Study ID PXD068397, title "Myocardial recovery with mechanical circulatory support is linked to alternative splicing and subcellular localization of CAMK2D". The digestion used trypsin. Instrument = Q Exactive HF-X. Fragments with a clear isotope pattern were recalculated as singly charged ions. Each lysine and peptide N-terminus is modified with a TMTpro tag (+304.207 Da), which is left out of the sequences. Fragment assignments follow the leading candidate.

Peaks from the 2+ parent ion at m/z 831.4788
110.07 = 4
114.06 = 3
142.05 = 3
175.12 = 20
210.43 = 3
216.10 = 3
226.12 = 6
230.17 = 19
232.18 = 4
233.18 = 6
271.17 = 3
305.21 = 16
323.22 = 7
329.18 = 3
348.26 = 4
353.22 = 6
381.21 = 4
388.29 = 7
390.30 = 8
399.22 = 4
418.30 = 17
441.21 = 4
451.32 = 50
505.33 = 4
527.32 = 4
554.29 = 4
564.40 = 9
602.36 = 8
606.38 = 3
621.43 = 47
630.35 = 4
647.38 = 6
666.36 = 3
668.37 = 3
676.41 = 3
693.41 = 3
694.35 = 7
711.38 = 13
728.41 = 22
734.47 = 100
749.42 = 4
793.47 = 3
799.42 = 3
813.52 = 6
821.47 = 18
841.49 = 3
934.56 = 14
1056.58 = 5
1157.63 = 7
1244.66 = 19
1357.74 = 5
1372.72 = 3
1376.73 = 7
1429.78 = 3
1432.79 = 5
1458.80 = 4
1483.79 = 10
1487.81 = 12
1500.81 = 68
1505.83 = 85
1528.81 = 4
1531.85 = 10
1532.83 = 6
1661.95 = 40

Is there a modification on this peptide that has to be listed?
None to report.

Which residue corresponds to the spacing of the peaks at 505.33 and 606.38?
The interval measures 101.05 and matches threonine (T), residue mass 101.05.

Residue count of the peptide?
Number of residues: 12.

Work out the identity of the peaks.
y1 175.12
y2-NH3 271.17
whole tag 305.21
a1 390.30
b1 418.30
internal PQSQ 441.21
b2 505.33
internal PQSQI 554.29
b3 606.38
b4 693.41
y6-NH3 711.38
y6 728.41
a5 793.47
b5 821.47
y7 841.49
b6 934.56
y9 1056.58
y10 1157.63
y11 1244.66
precursor 1661.95

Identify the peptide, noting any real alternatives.
  LSTSQIPQSQIR, 99%

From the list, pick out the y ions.
y1, y6, y7, y9, y10 and y11.

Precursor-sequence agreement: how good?
Theory gives m/z 831.4789; the error is then -0.1 ppm.